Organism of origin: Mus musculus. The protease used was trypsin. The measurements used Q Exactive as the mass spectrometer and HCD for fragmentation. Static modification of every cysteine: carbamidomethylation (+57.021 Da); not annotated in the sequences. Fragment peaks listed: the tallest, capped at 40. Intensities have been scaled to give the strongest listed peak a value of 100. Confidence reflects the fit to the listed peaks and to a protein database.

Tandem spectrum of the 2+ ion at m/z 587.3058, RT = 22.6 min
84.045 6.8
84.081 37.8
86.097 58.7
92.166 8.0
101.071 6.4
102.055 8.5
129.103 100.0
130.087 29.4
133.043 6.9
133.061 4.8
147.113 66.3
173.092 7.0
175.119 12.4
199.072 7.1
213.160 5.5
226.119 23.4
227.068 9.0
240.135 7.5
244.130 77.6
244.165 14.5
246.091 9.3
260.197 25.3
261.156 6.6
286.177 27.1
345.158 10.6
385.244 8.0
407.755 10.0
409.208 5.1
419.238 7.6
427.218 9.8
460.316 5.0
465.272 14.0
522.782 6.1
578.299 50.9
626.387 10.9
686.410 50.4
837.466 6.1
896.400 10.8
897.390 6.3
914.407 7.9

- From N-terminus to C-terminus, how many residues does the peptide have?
  10 residues in total.

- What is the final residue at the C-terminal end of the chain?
  That is lysine (K).

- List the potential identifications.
  EDDKPETVIK
Conf.: very high
Not ruled out: none in contention

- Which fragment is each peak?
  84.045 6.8 [immonium E-18]
84.081 37.8 [immonium K-17]
86.097 58.7 [immonium L/I]
92.166 8.0 [?]
101.071 6.4 [?]
102.055 8.5 [a1]
129.103 100.0 [y1-18]
130.087 29.4 [y1-17]
133.043 6.9 [?]
133.061 4.8 [?]
147.113 66.3 [y1]
173.092 7.0 [?]
175.119 12.4 [?]
199.072 7.1 [?]
213.160 5.5 [internal-VI]
226.119 23.4 [?]
227.068 9.0 [b2-18]
240.135 7.5 [?]
244.130 77.6 [internal-DK]
244.165 14.5 [?]
246.091 9.3 [?]
260.197 25.3 [y2]
261.156 6.6 [?]
286.177 27.1 [y5-18^2]
345.158 10.6 [?]
385.244 8.0 [?]
407.755 10.0 [y7^2]
409.208 5.1 [?]
419.238 7.6 [?]
427.218 9.8 [internal-PETV]
460.316 5.0 [y4]
465.272 14.0 [y8^2]
522.782 6.1 [y9^2]
578.299 50.9 [precursor-18^2]
626.387 10.9 [?]
686.410 50.4 [y6]
837.466 6.1 [?]
896.400 10.8 [b8-18]
897.390 6.3 [b8-17]
914.407 7.9 [b8]

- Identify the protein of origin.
  GTP:AMP phosphotransferase AK3, mitochondrial (Ak3, Q9WTP7), residues 162 to 171.

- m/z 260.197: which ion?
  mz=260.197; ion=y2; description=the last 2 residues (IK), charge 1+